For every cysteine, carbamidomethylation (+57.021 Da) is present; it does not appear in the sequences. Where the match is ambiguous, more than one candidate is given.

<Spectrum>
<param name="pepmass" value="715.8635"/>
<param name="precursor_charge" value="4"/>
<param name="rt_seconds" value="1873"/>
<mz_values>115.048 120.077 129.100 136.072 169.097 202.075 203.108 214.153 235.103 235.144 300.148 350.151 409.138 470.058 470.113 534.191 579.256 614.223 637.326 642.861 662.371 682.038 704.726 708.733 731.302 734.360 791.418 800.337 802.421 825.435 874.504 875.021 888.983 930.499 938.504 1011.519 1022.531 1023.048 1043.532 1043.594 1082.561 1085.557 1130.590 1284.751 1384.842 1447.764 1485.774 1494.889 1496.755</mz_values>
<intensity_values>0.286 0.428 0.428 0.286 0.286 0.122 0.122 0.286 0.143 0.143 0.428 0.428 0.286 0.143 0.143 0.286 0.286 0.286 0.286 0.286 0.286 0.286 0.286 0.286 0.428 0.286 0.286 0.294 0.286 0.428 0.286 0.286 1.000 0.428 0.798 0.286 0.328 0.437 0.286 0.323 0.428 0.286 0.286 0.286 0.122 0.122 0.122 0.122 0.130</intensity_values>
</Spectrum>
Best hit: SNSTTPDNPAVYTEVQLIQAGIEREK
Chance of being right: 0.60
Peak labels: 642.86 y11 2+ | 682.04 y18 3+ | 888.98 y15 2+ | 930.50 y8 | 938.50 y16 2+ | 1043.59 y9 | 1284.75 y11

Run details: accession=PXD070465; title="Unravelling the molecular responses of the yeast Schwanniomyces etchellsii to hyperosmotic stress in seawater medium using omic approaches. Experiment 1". Sample conditions: organism: Schwanniomyces etchellsii; strain: CECT 11406; material: yeast cells. Enzyme used for proteolysis: trypsin. For these measurements the instrument was TripleTOF 6600+.